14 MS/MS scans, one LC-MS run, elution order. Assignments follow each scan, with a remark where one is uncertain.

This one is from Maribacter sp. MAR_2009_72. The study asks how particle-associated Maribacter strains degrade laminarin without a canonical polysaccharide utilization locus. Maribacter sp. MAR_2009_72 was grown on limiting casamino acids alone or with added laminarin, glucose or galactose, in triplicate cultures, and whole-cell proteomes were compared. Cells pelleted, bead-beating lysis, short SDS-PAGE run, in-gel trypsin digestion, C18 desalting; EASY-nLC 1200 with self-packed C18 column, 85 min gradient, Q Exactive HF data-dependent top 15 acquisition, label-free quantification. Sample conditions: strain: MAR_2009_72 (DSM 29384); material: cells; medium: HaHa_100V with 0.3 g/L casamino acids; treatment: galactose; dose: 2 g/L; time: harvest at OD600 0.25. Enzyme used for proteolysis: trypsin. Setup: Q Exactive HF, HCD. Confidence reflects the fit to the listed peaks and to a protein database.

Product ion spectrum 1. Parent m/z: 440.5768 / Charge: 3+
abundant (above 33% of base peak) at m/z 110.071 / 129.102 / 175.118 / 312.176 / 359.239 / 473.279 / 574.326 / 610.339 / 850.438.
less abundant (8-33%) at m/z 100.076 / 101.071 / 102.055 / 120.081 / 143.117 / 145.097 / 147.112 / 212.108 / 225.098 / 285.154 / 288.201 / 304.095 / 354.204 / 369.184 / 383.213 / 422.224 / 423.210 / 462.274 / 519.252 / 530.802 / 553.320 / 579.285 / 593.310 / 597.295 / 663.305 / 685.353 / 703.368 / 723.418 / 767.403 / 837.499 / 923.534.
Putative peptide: ATSHSLLGLQHR (prob. 99%)
Peak identities:
101.07	Imm-Q
110.07	Imm-H
145.10	a2
175.12	y1
212.11	y3-NH3++
225.10	int(SH)
312.18	y2
354.20	y9+++
383.21	y10+++
422.22	y3-H2O
423.21	y3-NH3
462.27	y8++
530.80	y9++
553.32	y4
574.33	y10++
579.29	b6-H2O
593.31	y5-NH3
597.30	b6
610.34	y5
723.42	y6
767.40	b8
923.53	y8
Likely interfering peptide: NNNKFETNAIR [z=3] - y2 288.20, y3 359.24, y4 473.28, y6 703.37, y7 850.44

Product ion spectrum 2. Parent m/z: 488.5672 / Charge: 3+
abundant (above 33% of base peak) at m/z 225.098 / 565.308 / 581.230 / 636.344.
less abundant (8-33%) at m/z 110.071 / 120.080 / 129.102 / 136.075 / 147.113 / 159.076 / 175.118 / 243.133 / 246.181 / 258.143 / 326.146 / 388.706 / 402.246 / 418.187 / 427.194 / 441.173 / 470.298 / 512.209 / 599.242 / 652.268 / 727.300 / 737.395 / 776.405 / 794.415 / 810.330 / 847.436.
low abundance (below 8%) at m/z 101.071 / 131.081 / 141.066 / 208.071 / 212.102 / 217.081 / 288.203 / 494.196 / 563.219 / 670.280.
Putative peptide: SHTDASAGTAYNLR (prob. 99%)
Peak identities:
110.07	Imm-H
131.08	int(AS-CO)
136.08	Imm-Y
141.07	int(AS-H2O)
159.08	int(AS)
175.12	y1
217.08	int(TD)
225.10	b2
288.20	y2
326.15	b3
388.71	y7-H2O++
402.25	y3
441.17	b4
494.20	b5-H2O
512.21	b5
565.31	y4
581.23	b6-H2O
599.24	b6
636.34	y5
652.27	b7-H2O
670.28	b7
727.30	b8
737.40	y6
776.41	y7-H2O
794.42	y7
810.33	b9-H2O
847.44	y8-H2O

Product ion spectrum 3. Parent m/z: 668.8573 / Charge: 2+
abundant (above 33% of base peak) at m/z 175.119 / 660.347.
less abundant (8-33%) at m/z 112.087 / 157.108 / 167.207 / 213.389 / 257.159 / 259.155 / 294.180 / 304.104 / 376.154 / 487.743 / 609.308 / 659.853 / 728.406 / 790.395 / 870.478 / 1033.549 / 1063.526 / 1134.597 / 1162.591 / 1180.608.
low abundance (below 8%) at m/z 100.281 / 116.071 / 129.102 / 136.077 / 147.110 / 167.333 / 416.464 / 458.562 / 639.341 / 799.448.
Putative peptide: RFYAAPAAGSAVR (prob. 99%)
Peak identities:
112.09	Imm-R-NH3
136.08	Imm-Y
157.11	y1-H2O
175.12	y1
257.16	y2-NH3
487.74	b10-H2O++
609.31	b5
659.85	p-H2O++
660.35	p-NH3++
728.41	y8
799.45	y9
870.48	y10
1033.55	y11
1063.53	b11
1134.60	a12
1162.59	b12
1180.61	y12

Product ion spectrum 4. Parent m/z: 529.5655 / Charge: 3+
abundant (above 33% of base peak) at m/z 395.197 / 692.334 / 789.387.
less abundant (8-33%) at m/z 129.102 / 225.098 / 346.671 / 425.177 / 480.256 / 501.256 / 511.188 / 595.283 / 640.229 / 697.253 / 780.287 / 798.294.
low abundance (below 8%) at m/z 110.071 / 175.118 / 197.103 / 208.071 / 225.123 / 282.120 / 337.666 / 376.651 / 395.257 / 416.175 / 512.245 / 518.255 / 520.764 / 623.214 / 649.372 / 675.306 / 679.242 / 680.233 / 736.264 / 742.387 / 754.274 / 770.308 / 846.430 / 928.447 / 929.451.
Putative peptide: SHGNDEGTPPDGFTR (prob. 99%)
Peak identities:
110.07	Imm-H
175.12	y1
197.10	a2
225.10	b2
282.12	b3
337.67	y6-H2O++
346.67	y6++
395.20	y7++
480.26	y4
511.19	b5
595.28	y5
640.23	b6
675.31	y6-NH3
679.24	b7-H2O
680.23	b7-NH3
692.33	y6
697.25	b7
770.31	a8
780.29	b8-H2O
789.39	y7
798.29	b8
929.45	y9-H2O

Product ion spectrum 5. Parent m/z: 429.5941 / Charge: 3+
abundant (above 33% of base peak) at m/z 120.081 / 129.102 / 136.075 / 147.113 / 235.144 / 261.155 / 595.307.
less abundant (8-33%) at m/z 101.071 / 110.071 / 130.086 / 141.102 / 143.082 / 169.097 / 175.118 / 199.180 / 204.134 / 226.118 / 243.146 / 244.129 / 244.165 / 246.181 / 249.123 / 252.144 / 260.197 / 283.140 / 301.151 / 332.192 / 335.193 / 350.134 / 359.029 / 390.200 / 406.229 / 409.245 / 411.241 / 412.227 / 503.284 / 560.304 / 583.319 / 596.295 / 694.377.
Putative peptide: TKIVATLGPATSK (prob. 90%)
Peak identities:
129.10	y1-H2O
130.09	y1-NH3
147.11	y1
252.14	y5++
335.19	y3
406.23	y4
503.28	y5
560.30	y6

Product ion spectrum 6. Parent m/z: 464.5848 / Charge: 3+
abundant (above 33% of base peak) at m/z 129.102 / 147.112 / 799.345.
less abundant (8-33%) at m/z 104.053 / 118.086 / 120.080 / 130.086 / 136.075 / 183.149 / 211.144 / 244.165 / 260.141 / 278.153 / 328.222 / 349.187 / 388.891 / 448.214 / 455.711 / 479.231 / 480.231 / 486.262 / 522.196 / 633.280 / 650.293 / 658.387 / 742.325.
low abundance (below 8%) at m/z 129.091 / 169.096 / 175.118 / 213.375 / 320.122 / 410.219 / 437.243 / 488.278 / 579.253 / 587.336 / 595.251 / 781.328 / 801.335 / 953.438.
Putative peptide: LRESM[+15.9949]TAMKPIV (prob. 70%); alternatively LRESMTAM[+15.9949]KPIV (prob. 20%)
The doubt is over which residue is modified.
Peak identities for the leading candidate:
104.05	Imm-M
118.09	y1
328.22	y3
486.26	b4
658.39	y6

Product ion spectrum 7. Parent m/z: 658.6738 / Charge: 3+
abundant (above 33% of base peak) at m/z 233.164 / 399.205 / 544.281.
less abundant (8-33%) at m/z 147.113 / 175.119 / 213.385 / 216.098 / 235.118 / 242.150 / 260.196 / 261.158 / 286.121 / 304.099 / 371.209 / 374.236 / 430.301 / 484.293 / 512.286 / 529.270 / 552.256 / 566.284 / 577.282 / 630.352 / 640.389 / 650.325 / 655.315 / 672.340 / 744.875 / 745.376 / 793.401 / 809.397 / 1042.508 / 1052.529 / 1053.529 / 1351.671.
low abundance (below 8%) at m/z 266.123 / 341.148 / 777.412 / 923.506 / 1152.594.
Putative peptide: FIQPHAQVMIHQPSGGAR (prob. 99%)
Peak identities:
175.12	y1
233.16	a2
235.12	int(PH)
242.15	int(IQ)
261.16	b2
266.12	int(HQ)
371.21	b3-H2O
529.27	y15+++
544.28	y6
655.32	y7-NH3
672.34	y7
744.88	y14++
745.38	y14++ iso1
793.40	y15++
809.40	y8
1052.53	b9
1053.53	y10
1152.59	y11
1351.67	y13

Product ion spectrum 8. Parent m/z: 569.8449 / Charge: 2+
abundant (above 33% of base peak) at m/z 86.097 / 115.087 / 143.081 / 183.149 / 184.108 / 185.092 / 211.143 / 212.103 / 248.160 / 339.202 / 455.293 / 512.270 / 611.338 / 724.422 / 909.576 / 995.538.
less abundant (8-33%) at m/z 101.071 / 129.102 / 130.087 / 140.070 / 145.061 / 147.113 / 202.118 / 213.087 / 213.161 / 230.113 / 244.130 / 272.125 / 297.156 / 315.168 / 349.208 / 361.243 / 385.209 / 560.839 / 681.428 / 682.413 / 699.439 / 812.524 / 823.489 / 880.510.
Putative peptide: QTPIQPIITK (prob. 99%)
Peak identities:
86.10	Imm-L/I
101.07	a1
129.10	y1-H2O
130.09	y1-NH3
147.11	y1
202.12	a2
212.10	b2-H2O
213.09	b2-NH3
230.11	b2
248.16	y2
339.20	int(PIQ)
361.24	y3
455.29	y8++
560.84	p-H2O++
681.43	y6-H2O
682.41	y6-NH3
699.44	y6
812.52	y7
909.58	y8

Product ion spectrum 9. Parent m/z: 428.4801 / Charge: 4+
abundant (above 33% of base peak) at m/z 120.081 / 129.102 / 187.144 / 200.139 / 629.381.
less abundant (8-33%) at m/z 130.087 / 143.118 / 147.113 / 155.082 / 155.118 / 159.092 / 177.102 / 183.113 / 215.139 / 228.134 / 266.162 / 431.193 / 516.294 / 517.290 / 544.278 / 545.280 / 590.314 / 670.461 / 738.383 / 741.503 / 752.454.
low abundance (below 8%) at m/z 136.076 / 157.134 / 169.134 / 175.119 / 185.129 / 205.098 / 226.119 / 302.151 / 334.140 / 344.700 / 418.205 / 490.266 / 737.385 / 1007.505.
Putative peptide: TLFDKVWDSHVVHK (prob. 60%)
Peak identities:
120.08	Imm-F
129.10	y1-H2O
130.09	y1-NH3
147.11	y1
159.09	Imm-W
187.14	a2
215.14	b2
266.16	y2-H2O
344.70	y6-H2O++
490.27	int(FDKV)
545.28	y9-NH3++
1007.51	y8

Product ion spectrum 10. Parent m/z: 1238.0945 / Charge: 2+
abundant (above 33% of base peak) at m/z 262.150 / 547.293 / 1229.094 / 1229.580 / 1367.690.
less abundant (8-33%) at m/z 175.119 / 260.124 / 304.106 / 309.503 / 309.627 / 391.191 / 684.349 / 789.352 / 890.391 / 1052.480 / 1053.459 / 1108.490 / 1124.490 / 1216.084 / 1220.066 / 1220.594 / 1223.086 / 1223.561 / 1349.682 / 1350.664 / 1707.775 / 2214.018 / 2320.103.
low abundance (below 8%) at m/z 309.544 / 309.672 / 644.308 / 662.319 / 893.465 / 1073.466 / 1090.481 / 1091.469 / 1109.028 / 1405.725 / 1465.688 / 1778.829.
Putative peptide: SATIGSYANQDLIAYTSGDRESR (prob. 90%)
Peak identities:
175.12	y1
260.12	b3
262.15	y2
391.19	y3
547.29	y4
644.31	y5-H2O
662.32	y5
684.35	y12++
789.35	y7-NH3
890.39	y8-NH3
1052.48	y9-H2O
1053.46	y9-NH3
1090.48	b11-H2O
1091.47	b11-NH3
1108.49	b11
1124.49	y10-NH3
1229.09	p-H2O++
1229.58	p-NH3++
1349.68	y12-H2O
1350.66	y12-NH3
1367.69	y12
1465.69	y13-NH3
1707.78	y15-NH3
1778.83	y16-NH3
2214.02	b21

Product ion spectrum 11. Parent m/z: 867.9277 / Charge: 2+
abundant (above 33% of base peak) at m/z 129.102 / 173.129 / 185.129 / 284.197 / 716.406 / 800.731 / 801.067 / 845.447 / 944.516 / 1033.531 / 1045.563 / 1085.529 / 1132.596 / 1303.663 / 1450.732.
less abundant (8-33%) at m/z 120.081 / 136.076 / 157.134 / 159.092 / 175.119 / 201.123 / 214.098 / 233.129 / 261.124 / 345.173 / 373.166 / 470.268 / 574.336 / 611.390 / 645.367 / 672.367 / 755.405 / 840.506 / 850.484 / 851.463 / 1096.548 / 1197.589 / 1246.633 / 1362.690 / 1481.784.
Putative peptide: WWTEVPSIYTSHTK (prob. 60%)
Peak identities:
129.10	y1-H2O
136.08	Imm-Y
159.09	Imm-W
345.17	a2
373.17	b2
1033.53	y9
1132.60	y10
1362.69	y12

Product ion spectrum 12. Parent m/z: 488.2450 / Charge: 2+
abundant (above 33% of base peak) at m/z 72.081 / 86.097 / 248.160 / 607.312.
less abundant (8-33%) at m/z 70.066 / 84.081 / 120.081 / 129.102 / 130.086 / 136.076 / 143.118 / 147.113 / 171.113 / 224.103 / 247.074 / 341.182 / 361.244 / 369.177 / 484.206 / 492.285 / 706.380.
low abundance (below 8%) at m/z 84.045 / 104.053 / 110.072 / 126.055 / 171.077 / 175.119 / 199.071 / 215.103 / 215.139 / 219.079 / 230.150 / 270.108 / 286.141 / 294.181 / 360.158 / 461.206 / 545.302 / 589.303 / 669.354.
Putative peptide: [-17.0265]-QSAVDMLTK (prob. 99%)
Peak identities:
72.08	Imm-V
84.05	a1
84.08	Imm-K-NH3
86.10	Imm-L/I
104.05	Imm-M
129.10	y1-H2O
130.09	y1-NH3
143.12	int(AV-CO)
147.11	y1
171.08	a2
171.11	int(AV)
199.07	b2
215.10	int(VD)
215.14	int(LT)
219.08	int(DM-CO)
230.15	y2-H2O
247.07	int(DM)
248.16	y2
270.11	b3
286.14	int(AVD)
341.18	a4
360.16	int(DML)
361.24	y3
369.18	b4
461.21	int(DMLT)
484.21	b5
492.29	y4
589.30	y5-H2O
607.31	y5
706.38	y6

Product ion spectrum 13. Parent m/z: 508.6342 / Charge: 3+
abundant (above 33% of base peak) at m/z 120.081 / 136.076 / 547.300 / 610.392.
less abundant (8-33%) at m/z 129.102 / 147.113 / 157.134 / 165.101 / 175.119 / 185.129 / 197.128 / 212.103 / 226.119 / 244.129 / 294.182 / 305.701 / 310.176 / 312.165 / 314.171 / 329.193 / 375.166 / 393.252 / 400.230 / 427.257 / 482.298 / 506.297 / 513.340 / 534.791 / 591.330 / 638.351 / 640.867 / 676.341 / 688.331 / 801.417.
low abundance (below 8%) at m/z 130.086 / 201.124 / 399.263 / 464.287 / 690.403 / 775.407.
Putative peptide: LAEIPNYLPPVVAK (prob. 99%)
Peak identities:
129.10	y1-H2O
130.09	y1-NH3
136.08	Imm-Y
147.11	y1
157.13	a2
185.13	b2
197.13	int(PV)
201.12	y2-NH3
212.10	int(PN)
294.18	int(PPV)
305.70	y6++
314.17	b3
375.17	int(PNY)
393.25	int(PPVV)
399.26	y4-NH3
427.26	b4
464.29	int(PPVVA)
506.30	b5-H2O
513.34	y5
610.39	y6
638.35	b6
801.42	b7
Likely interfering peptide: LAGFETEVEFAPGR [z=3] - y1 175.12, y3 329.19, y4 400.23, y5 547.30, y6 676.34, y7 775.41

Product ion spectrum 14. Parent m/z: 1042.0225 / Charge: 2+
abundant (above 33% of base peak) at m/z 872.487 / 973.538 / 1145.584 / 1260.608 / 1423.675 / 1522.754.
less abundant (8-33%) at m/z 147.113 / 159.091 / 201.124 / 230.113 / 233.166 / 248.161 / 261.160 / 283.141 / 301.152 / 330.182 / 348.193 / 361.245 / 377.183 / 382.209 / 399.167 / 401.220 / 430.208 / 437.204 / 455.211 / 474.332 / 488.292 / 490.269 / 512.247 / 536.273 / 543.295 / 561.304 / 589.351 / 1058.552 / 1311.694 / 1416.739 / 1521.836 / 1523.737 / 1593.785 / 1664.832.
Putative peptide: FLSAAAVYDGDTPWDILTK (prob. 99%)
Peak identities:
147.11	y1
159.09	Imm-W
201.12	int(LS)
230.11	int(SAA)
233.17	a2
248.16	y2
261.16	b2
301.15	int(SAAA)
330.18	b3-H2O
348.19	b3
361.25	y3
399.17	int(PWD)
401.22	b4-H2O
474.33	y4
490.27	b5
512.25	int(PWDI)
536.27	y9-NH3++
543.30	b6-H2O
561.30	b6
589.35	y5
872.49	y7
973.54	y8
1145.58	y10
1260.61	y11
1423.68	y12
1522.75	y13
1593.79	y14
1664.83	y15